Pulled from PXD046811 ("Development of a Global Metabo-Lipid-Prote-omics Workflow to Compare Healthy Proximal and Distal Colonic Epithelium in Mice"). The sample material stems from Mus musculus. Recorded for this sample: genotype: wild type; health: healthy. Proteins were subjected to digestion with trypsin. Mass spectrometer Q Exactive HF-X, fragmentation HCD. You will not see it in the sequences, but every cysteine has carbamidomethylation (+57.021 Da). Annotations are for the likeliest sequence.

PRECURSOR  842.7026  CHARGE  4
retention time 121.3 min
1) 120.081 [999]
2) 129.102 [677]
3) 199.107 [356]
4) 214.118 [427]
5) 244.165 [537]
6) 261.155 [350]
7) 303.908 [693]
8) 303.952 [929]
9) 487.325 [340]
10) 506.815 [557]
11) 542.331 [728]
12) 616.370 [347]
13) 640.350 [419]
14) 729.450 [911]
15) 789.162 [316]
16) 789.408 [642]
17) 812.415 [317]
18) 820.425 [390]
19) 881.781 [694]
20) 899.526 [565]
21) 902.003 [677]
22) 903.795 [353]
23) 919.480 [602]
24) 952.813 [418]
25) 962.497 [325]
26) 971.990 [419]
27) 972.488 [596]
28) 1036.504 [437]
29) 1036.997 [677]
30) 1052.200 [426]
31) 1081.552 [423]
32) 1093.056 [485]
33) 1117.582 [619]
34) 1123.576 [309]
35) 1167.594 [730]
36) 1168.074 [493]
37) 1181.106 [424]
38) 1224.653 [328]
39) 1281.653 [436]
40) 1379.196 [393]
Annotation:
120.081	immonium F
214.118	y6+++
506.815	b9++
542.331	b10++
640.350	y6+
820.425	y15++
899.526	b8+
919.480	y17-H2O++
971.990	y18++
972.488	y18++ isotope
1036.504	y19++
1036.997	y19++ isotope
1093.056	y20++
First choice: SVFKPIVQIAVIESSESLDCQLLAVTHAGVR picked at isotope +1 - 65%; anything else - 35%